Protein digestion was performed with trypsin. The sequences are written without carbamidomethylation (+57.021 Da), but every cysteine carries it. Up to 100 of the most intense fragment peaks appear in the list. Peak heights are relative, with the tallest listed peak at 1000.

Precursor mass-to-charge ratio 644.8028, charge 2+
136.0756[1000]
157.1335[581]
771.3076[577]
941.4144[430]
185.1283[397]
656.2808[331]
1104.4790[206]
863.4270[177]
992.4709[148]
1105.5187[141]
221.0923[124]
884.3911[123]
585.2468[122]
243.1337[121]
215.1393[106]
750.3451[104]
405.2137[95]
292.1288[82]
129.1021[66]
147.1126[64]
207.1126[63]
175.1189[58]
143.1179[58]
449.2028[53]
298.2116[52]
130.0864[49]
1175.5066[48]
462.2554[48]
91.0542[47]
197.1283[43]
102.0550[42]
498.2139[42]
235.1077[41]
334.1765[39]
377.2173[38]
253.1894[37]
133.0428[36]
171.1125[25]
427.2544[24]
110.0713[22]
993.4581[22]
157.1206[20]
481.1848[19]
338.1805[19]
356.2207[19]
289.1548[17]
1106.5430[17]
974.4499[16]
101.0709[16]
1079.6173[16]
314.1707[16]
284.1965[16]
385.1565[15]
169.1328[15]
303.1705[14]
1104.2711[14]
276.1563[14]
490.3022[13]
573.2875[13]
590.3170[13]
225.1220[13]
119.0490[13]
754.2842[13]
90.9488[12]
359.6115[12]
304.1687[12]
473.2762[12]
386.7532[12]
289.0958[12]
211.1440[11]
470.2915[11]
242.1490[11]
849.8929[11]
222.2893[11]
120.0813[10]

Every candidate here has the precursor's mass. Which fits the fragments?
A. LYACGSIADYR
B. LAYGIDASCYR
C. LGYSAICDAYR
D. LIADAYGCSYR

Answer: B
Number of matched b and y ions: 4 for A, 12 for B, 5 for C and 5 for D.

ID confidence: secure, 99%
Peak labels: 175.1189 [y1], 338.1805 [y2], 498.2139 [y3], 585.2468 [y4], 656.2808 [y5], 771.3076 [y6], 884.3911 [y7], 941.4144 [y8], 1104.4790 [y9], 1175.5066 [y10], 185.1283 [b2], 405.2137 [b4], 481.1848 [y3-NH3], 754.2842 [y6-NH3], 157.1335 [a2], 377.2173 [a4], 143.1179 [GI-CO internal], 171.1125 [GI internal], 207.1126 [AY-CO internal], 221.0923 [YG internal], 235.1077 [AY internal], 292.1288 [AYG internal], 334.1765 [YGI internal], 449.2028 [YGID internal], 133.0428 [imm(C(cam))], 136.0756 [imm(Y)]